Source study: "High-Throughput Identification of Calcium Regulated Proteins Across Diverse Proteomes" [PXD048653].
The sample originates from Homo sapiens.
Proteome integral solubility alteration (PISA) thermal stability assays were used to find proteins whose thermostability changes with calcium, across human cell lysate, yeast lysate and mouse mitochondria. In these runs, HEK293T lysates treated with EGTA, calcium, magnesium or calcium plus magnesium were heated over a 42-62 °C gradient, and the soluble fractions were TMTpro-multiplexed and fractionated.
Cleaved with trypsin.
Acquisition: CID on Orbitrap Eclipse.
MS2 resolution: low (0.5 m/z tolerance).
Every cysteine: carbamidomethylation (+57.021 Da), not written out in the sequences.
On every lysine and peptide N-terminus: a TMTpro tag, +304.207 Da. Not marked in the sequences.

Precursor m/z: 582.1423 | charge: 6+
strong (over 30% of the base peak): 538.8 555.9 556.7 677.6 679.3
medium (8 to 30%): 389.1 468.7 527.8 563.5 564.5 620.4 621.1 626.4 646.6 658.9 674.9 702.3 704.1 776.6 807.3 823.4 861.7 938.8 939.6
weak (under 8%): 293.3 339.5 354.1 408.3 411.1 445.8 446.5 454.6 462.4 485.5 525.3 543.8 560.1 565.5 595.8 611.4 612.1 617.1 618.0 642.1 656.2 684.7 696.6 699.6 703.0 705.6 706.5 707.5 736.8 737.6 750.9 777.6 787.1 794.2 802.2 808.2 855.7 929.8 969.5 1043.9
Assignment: TTGIVMDSGDGVTHTVPIYEGYALPHAILR
Probability correct: 0.90
Formula: C150[13C]7H248N38[15N]2O47S
Mass error: -1.2 ppm
Precursor neutral mass: 3486.810 Da
Stretches of unproven order: T1-I4, M6-V16, P17-I18, G21-L24, P25-R30
Marked peaks:
389.1,b(5)²⁺
555.9,y(10)²⁺
620.4,y(11)²⁺
677.6,b(4)
702.3,y(12)²⁺
706.5,y(6)
707.5,y(6) iso1
776.6,b(5)
777.6,b(5) iso1
807.3,y(14)²⁺
938.8,b(16)²⁺